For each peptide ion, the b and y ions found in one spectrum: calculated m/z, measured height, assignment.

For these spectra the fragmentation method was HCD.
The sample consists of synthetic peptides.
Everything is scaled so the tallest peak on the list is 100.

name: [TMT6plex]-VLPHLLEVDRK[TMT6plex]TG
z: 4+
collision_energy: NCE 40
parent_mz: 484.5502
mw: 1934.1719
| mass/charge | Int. % | ion |
| ----- | ----- | ----- |
| 329.239 | 29 | b1 |
| 338.721 | 18 | b4++ |
| 345.199 | 3 | y7+++ |
| 345.727 | 14 | y4++ |
| 395.263 | 3 | b5++ |
| 403.240 | 2 | y5++ |
| 442.323 | 100 | b2 |
| 451.805 | 1 | b6++ |
| 452.774 | 10 | y6++ |
| 466.275 | 2 | y10+++ |
| 516.326 | 2 | b7++ |
| 517.296 | 10 | y7++ |
| 534.345 | 5 | y3 |
| 536.321 | 1 | y12+++ |
| 539.375 | 14 | b3 |
| 573.838 | 37 | y8++ |
| 630.380 | 29 | y9++ |
| 676.434 | 5 | b4 |
| 698.909 | 6 | y10++ |
| 747.435 | 3 | y11++ |

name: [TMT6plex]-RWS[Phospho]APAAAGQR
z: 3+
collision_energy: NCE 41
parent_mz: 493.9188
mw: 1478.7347
| mass/charge | Int. % | ion |
| ----- | ----- | ----- |
| 175.119 | 78 | y1 |
| 193.639 | 49 | b1++ |
| 286.679 | 15 | b2++ |
| 303.178 | 5 | y2 |
| 335.685 | 26 | y7++ |
| 360.199 | 27 | y3 |
| 370.178 | 8 | b3++ |
| 371.204 | 2 | y8++ |
| 386.271 | 37 | b1 |
| 431.236 | 43 | y4 |
| 454.223 | 2 | b5++ |
| 489.742 | 10 | b6++ |
| 502.273 | 70 | y5 |
| 525.260 | 7 | b7++ |
| 572.351 | 5 | b2 |
| 573.310 | 64 | y6 |
| 670.363 | 100 | y7 |
| 741.400 | 23 | y8 |

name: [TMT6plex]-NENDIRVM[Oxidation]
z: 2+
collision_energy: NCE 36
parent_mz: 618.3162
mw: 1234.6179
| mass/charge | Int. % | ion |
| ----- | ----- | ----- |
| 166.053 | 4 | y1 |
| 265.122 | 3 | y2 |
| 344.213 | 4 | b1 |
| 473.256 | 8 | b2 |
| 486.259 | 20 | b6++ |
| 534.307 | 28 | y4 |
| 535.793 | 3 | b7++ |
| 587.299 | 6 | b3 |
| 702.326 | 100 | b4 |
| 815.410 | 8 | b5 |

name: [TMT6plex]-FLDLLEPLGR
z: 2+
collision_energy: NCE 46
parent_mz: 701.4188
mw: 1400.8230
| mass/charge | Int. % | ion |
| ----- | ----- | ----- |
| 175.119 | 34 | y1 |
| 232.140 | 10 | y2 |
| 345.224 | 3 | y3 |
| 377.239 | 30 | b1 |
| 442.277 | 65 | y4 |
| 490.323 | 11 | b2 |
| 571.320 | 4 | y5 |
| 605.350 | 100 | b3 |
| 684.404 | 4 | y6 |
| 718.434 | 40 | b4 |
| 797.488 | 25 | y7 |
| 831.518 | 14 | b5 |
| 912.515 | 4 | y8 |
| 960.560 | 8 | b6 |
| 1025.599 | 3 | y9 |

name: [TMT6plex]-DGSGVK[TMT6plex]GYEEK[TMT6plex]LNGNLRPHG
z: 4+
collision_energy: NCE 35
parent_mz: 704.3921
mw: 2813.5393
| mass/charge | Int. % | ion |
| ----- | ----- | ----- |
| 213.098 | 59 | y2 |
| 310.151 | 80 | y3 |
| 345.197 | 100 | b1 |
| 402.219 | 7 | b2 |
| 466.252 | 7 | y4 |
| 489.251 | 12 | b3 |
| 501.803 | 20 | b6++ |
| 530.314 | 17 | b7++ |
| 546.272 | 22 | b4 |
| 579.336 | 12 | y5 |
| 611.845 | 10 | b8++ |
| 613.347 | 27 | b11+++ |
| 645.341 | 20 | b5 |
| 651.042 | 12 | b12+++ |
| 667.896 | 29 | y10++ |
| 676.367 | 44 | b9++ |
| 689.056 | 15 | b13+++ |
| 732.418 | 22 | y11++ |
| 740.888 | 20 | b10++ |
| 746.077 | 27 | b15+++ |
| 750.401 | 22 | y7 |
| 783.772 | 20 | b16+++ |
| 824.124 | 20 | y19+++ |
| 864.443 | 27 | y8 |
| 878.471 | 10 | y13++ |
| 906.981 | 10 | y14++ |
| 977.528 | 27 | y9 |

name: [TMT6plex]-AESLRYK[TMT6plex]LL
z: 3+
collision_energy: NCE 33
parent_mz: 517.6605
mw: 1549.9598
| mass/charge | Int. % | ion |
| ----- | ----- | ----- |
| 132.102 | 14 | y1 |
| 245.186 | 48 | y2 |
| 301.207 | 12 | b1 |
| 383.257 | 4 | y4++ |
| 393.737 | 71 | b5++ |
| 430.250 | 69 | b2 |
| 475.269 | 9 | b6++ |
| 561.366 | 100 | y7++ |
| 602.444 | 30 | y3 |
| 625.887 | 21 | y8++ |
| 630.366 | 20 | b4 |
| 765.507 | 38 | y4 |

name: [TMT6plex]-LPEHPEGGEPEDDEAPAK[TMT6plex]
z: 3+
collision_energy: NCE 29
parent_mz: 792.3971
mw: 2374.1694
| mass/charge | Int. % | ion |
| ----- | ----- | ----- |
| 272.686 | 12 | y3++ |
| 308.205 | 2 | y4++ |
| 343.254 | 18 | b1 |
| 353.708 | 13 | b4++ |
| 376.276 | 15 | y1 |
| 402.234 | 1 | b5++ |
| 447.313 | 9 | y2 |
| 466.756 | 14 | b6++ |
| 495.266 | 7 | b7++ |
| 523.777 | 12 | b8++ |
| 544.366 | 100 | y3 |
| 569.350 | 19 | b3 |
| 588.298 | 52 | b9++ |
| 600.801 | 15 | y9++ |
| 615.403 | 28 | y4 |
| 636.825 | 6 | b10++ |
| 701.346 | 8 | b11++ |
| 706.409 | 58 | b4 |
| 744.445 | 14 | y5 |
| 758.859 | 11 | b12++ |
| 816.373 | 20 | b13++ |
| 835.391 | 16 | y14++ |
| 859.472 | 14 | y6 |
| 880.894 | 25 | b14++ |
| 903.921 | 1 | y15++ |
| 916.413 | 21 | b15++ |
| 932.504 | 6 | b6 |
| 974.499 | 12 | y7 |
| 989.525 | 2 | b7 |
| 1016.969 | 3 | y17++ |
| 1046.547 | 4 | b8 |
| 1103.542 | 5 | y8 |
| 1175.589 | 27 | b9 |
| 1200.595 | 34 | y9 |
| 1329.637 | 2 | y10 |
| 1386.659 | 2 | y11 |
| 1443.680 | 5 | y12 |
| 1831.818 | 1 | b15 |

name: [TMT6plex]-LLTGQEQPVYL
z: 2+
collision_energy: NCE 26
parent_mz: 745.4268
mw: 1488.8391
| mass/charge | Int. % | ion |
| ----- | ----- | ----- |
| 295.165 | 32 | y2 |
| 343.254 | 1 | b1 |
| 456.338 | 4 | b2 |
| 491.286 | 33 | y4 |
| 557.386 | 5 | b3 |
| 614.407 | 2 | b4 |
| 619.345 | 1 | y5 |
| 742.466 | 15 | b5 |
| 871.509 | 13 | b6 |
| 999.567 | 100 | b7 |
| 1195.688 | 34 | b9 |

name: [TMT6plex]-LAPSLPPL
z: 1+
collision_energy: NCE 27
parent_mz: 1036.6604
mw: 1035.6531
| mass/charge | Int. % | ion |
| ----- | ----- | ----- |
| 229.155 | 2 | y2 |
| 326.207 | 23 | y3 |
| 343.254 | 6 | b1 |
| 414.291 | 26 | b2 |
| 511.344 | 1 | b3 |
| 598.376 | 13 | b4 |
| 623.376 | 10 | y6 |
| 694.413 | 4 | y7 |
| 711.460 | 100 | b5 |
| 808.513 | 4 | b6 |

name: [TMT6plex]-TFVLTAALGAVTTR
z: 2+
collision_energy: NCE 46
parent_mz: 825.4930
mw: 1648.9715
| mass/charge | Int. % | ion |
| ----- | ----- | ----- |
| 175.119 | 62 | y1 |
| 276.167 | 19 | y2 |
| 331.218 | 98 | b1 |
| 377.214 | 13 | y3 |
| 476.283 | 6 | y4 |
| 478.286 | 100 | b2 |
| 547.320 | 7 | y5 |
| 577.355 | 72 | b3 |
| 604.341 | 15 | y6 |
| 690.439 | 44 | b4 |
| 717.425 | 9 | y7 |
| 788.462 | 9 | y8 |
| 791.486 | 30 | b5 |
| 859.500 | 10 | y9 |
| 862.524 | 23 | b6 |
| 933.561 | 30 | b7 |
| 960.547 | 19 | y10 |
| 1046.645 | 3 | b8 |
| 1073.631 | 15 | y11 |
| 1103.666 | 3 | b9 |
| 1172.700 | 8 | y12 |
| 1319.768 | 6 | y13 |

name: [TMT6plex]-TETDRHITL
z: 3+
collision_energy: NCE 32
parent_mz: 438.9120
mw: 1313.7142
| mass/charge | Int. % | ion |
| ----- | ----- | ----- |
| 132.102 | 10 | y1 |
| 233.150 | 19 | y2 |
| 331.218 | 2 | b1 |
| 416.722 | 38 | b5++ |
| 460.260 | 6 | b2 |
| 485.251 | 100 | b6++ |
| 541.793 | 25 | b7++ |
| 561.308 | 2 | b3 |
| 592.317 | 8 | b8++ |
| 676.335 | 6 | b4 |
| 832.436 | 5 | b5 |
| 969.495 | 1 | b6 |